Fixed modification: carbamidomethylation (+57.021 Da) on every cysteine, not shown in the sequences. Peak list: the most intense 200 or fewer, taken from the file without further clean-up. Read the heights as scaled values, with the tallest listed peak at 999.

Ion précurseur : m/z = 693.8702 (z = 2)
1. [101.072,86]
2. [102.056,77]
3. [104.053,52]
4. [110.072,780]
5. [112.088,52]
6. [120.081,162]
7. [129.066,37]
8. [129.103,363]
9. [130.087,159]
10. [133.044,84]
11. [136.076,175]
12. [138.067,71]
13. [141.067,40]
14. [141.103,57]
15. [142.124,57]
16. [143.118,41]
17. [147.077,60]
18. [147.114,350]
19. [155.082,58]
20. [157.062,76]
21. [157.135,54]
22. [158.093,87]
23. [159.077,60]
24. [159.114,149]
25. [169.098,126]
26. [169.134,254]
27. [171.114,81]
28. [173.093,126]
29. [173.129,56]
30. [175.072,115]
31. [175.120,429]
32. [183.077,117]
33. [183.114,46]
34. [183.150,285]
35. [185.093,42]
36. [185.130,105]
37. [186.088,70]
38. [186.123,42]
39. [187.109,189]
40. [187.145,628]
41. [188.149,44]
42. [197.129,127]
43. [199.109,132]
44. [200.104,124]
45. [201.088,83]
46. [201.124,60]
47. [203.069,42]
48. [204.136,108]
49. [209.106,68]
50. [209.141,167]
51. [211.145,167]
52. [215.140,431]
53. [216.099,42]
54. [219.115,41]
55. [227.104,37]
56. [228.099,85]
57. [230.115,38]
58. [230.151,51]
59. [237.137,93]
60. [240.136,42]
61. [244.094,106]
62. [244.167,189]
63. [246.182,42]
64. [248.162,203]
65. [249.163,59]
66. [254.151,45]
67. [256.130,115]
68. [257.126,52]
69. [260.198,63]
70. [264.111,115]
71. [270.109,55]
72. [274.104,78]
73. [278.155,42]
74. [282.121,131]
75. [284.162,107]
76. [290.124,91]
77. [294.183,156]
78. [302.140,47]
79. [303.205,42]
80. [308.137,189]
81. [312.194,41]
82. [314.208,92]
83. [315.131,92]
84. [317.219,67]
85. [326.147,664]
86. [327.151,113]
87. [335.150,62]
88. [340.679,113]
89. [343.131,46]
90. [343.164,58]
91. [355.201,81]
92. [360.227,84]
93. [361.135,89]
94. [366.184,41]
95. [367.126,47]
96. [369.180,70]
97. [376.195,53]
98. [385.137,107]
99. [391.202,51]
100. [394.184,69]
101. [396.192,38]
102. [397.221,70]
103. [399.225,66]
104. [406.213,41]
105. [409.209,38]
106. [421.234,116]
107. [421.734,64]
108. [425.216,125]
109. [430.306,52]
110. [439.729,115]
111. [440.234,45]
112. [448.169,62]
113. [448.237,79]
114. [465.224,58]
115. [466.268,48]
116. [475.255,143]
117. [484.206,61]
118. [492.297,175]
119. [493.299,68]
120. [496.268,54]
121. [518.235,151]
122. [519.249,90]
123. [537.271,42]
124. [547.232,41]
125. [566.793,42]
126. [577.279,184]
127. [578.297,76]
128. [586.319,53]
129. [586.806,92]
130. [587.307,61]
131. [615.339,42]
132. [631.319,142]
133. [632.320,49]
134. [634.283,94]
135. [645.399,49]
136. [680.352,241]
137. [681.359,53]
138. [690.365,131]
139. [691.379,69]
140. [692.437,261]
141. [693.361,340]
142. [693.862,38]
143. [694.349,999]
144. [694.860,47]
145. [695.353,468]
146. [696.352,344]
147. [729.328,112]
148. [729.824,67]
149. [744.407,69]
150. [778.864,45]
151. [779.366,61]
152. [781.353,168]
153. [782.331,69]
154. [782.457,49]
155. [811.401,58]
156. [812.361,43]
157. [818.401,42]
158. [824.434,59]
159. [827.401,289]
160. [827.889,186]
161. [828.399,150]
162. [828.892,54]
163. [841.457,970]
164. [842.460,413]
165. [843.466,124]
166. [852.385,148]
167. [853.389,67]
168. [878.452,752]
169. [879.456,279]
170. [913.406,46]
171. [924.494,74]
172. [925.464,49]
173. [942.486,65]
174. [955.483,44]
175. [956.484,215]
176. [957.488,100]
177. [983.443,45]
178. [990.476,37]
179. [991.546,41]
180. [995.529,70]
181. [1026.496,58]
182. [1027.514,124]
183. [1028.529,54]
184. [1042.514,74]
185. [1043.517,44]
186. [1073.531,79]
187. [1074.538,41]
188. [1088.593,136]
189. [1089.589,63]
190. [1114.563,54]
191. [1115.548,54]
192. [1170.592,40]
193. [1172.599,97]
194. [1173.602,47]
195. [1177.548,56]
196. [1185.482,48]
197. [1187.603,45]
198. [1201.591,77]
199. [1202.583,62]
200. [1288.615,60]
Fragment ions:
104.053: M immonium
110.072: H immonium
129.103: y1-H2O
130.087: y1-NH3
133.044: C(cam) immonium
147.114: y1
187.145: a2
188.149: a2 iso1
197.129: b2-H2O
215.140: b2
230.151: y2-H2O
248.162: y2
249.163: y2 iso1
314.208: b3
537.271: y9++
586.806: y10++
587.307: y10++ iso1
645.399: y6
781.353: b7-H2O
782.457: y7
913.406: b8
925.464: y8-NH3
942.486: y8
1026.496: b9
1073.531: y9
1074.538: y9 iso1
1172.599: y10
1173.602: y10 iso1
Potential peptides:
1. TIVMCHGNIITK (fairly confident, 90%)
Modified residues: only the fixed ones
Calculated monoisotopic mass: 1385.7159 Da
Error: +7.1 ppm
Explained intensity: 18%
Bonds covered: 9 of 11
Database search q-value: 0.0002
Protein match: Uncharacterized protein (CAALFM_C208200WA, A0A1D8PI34)
Location: 256-267
Taxon: Candida albicans
Precursor neutral mass: 1385.726 Da
Residues whose order the peaks leave open: T1-I2, G7-N8
Probable co-eluting peptide: STHVPVGDDQSQHLELCR/3 at m/z 693.33, with y1 175.120, b3 326.147, y2 335.150, b4 425.216, y3 448.237, y4 577.279, y5 690.365, y7 955.483, y8 1042.514

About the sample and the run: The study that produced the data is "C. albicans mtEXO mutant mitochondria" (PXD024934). The sample derives from Candida albicans. Experimental condition: material: isolated mitochondria; extract: FASP trypsin digest. Enzymatic digestion was performed using trypsin. Fragment spectra were generated by HCD and measured on LTQ Orbitrap Elite.